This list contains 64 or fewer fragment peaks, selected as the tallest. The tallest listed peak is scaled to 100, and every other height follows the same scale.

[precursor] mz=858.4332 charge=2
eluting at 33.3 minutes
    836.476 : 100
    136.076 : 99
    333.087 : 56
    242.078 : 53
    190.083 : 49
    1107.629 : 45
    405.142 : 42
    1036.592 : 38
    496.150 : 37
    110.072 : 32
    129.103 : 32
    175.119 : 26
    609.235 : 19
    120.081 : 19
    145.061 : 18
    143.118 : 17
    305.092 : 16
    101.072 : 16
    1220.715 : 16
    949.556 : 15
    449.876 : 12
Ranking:
- [Carbamidomethyl]-DC[Carbamidomethyl]YLASIPSHAVVAR - 60%
- D[Carbamidomethyl]C[Carbamidomethyl]YLASIPSHAVVAR - 30%
The peaks do not settle the modification site.
Neutral mass: 1714.852 Da
Annotated peaks, assuming the first: 110.07 = imm. H | 136.08 = imm. Y | 145.06 = a1 | 175.12 = y1 | 305.09 = a2 | 333.09 = b2 | 496.15 = b3 | 609.24 = b4 | 836.48 = y8 | 949.56 = y9 | 1036.59 = y10 | 1107.63 = y11 | 1220.72 = y12

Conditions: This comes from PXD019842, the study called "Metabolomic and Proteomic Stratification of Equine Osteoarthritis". The analysed material came from Equus caballus. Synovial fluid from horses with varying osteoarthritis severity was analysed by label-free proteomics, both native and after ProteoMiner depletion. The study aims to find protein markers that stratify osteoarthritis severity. The protein sample was treated with trypsin for digestion. MS instrument: Q Exactive.